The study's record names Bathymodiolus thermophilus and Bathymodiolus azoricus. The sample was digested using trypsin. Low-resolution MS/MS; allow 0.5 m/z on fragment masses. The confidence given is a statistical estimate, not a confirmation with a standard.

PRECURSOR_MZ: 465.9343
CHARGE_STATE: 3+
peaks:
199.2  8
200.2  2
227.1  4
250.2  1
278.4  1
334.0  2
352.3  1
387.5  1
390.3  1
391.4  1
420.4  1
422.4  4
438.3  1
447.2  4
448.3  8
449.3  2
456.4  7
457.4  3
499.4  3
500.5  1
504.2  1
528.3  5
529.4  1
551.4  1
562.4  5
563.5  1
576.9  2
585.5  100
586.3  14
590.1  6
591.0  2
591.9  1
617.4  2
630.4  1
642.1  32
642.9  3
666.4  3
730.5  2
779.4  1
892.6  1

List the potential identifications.
IINYLIDEFKK (confident)

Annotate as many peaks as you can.
422.4,y(3)
666.4,y(5)
779.4,y(6)
892.6,y(7)
528.3,y(8)²⁺
585.5,y(9)²⁺
642.1,y(10)²⁺
227.1,b(2)
617.4,b(5)
730.5,b(6)
199.2,a(2)

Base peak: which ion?
The m/z 585.5 peak is y(9)²⁺, meaning the last 9 residues (NYLIDEFKK), charge 2+.

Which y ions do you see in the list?
y3, y5, y6, y7, y8, y9 and y10.

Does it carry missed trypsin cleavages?
Yes, 1: after K10.